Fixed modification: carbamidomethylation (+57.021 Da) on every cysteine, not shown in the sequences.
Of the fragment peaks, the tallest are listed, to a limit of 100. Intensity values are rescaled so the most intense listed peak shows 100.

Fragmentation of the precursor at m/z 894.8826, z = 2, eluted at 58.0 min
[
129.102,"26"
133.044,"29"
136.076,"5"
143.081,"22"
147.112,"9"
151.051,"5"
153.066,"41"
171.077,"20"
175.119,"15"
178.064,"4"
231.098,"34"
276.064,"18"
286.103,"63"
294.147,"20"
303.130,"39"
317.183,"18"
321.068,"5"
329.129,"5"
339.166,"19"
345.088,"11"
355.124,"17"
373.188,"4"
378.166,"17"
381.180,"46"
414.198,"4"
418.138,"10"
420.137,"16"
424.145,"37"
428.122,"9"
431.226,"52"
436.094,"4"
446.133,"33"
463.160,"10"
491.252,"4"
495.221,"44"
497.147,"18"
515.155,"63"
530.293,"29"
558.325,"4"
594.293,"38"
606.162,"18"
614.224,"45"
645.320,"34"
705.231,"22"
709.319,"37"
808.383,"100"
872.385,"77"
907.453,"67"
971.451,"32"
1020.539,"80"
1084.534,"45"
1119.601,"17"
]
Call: (ac)-GADCCVLVYDVNSM(ox)K
Probability correct: 0.85
Modified residues: acetylation on the N-terminus and oxidation on M14
Elemental formula: C73H117N19O27S3
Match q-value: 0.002
Protein: Ras-related protein RABG3f (RABG3F, Q9LS94)
Species: Arabidopsis thaliana
Observed mass: 1787.751 Da
Order not fixed by the main ion series: G1-A2
Labelled peaks:
808.383: y(7)-CH4SO
1020.539: y(9)-CH4SO
872.385: y(7)
907.453: y(8)-CH4SO
286.103: b(3)
431.226: y(4)-CH4SO
381.180: y(3)
1084.534: y(9)
495.221: y(4)
153.066: b(2)-H2O
594.293: y(5)
709.319: y(6)
645.320: y(6)-CH4SO
446.133: b(4)
971.451: y(8)
133.044: imm(C(cam))
530.293: y(5)-CH4SO
129.102: y(1)-H2O
705.231: b(6)
143.081: a(2)
294.147: y(2)
171.077: b(2)
276.064: internal DC
606.162: b(5)
317.183: y(3)-CH4SO
378.166: internal VYD
1119.601: y(10)-CH4SO
420.137: internal CCV
418.138: a(4)
428.122: b(4)-H2O
147.112: y(1)
136.076: imm(Y)
321.068: internal CC
491.252: internal LVYD
373.188: internal CVL
436.094: internal DCC

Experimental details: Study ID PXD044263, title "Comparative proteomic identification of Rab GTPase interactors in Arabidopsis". Sample from Arabidopsis thaliana. Recorded for this sample: strain: Col-0; material: roots; treatment: naphthyl acetic acid; dose: 5 µM; time: 3 days after treatment (17 days growth); medium: 0.3x Murashige and Skoog, 1% sucrose, liquid; extract: anti-GFP co-immunoprecipitation of crosslinked microsomes. The peptides come from proteins digested with trypsin. The mass spectrometer was Q Exactive.